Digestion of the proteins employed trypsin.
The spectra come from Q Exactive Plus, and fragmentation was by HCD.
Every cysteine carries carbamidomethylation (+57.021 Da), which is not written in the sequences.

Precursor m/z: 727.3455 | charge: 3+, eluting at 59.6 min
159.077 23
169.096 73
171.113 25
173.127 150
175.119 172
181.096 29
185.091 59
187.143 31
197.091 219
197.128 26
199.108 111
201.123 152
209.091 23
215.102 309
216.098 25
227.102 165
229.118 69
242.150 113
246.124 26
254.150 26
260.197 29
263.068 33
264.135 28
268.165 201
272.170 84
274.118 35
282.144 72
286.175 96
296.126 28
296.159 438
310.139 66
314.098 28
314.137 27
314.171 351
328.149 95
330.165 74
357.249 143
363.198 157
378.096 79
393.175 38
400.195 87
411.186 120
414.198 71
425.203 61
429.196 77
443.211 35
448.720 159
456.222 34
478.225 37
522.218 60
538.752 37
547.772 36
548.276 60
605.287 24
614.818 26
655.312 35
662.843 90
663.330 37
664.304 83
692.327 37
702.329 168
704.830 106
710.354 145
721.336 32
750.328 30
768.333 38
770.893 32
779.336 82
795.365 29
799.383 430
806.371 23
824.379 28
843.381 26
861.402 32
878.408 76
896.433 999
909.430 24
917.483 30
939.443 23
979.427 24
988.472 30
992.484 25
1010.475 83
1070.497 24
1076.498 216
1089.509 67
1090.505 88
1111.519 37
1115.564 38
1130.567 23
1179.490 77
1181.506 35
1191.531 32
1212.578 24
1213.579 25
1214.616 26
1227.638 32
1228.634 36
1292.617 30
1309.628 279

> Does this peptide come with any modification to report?
Yes. Present: acetylation on the N-terminus.

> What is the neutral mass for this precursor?
By the relation M = (m/z − 1.00728) × 3, M is 2179.015 Da.

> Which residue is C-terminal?
Lysine (K)

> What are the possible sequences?
[Acetyl]-ATVEPETTPTTNPPPAEEEK [confident]

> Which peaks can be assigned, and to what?
702.329 y6
799.383 y7 +P
400.195 y7(2+)
896.433 y8 +P
448.720 y8(2+)
1010.475 y9 +N
1111.519 y10 +T
1212.578 y11 +T
1309.628 y12 +P
655.312 y12(2+)
215.102 b2 +[Acetyl]-AT
314.171 b3 +V
443.211 b4 +E
197.091 b2-18
296.159 b3-18
425.203 b4-18
286.175 a3
721.336 parent-18(3+)
169.096 int PA
171.113 int TP-28
173.127 int TV-28
181.096 int TP-18
199.108 int TP
201.123 int TV
209.091 int EP-18
216.098 int TN
227.102 int EP
229.118 int VE
310.139 int PET-18
328.149 int PET
330.165 int TVE
414.198 int PTTN
429.196 int PETT
1213.579 y11 M+1

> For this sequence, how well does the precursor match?
The m/z calculates to 727.3462, so the error is -1.0 ppm.

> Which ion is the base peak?
m/z 896.433 represents y8, namely the last 8 residues (PPPAEEEK), charge 1+.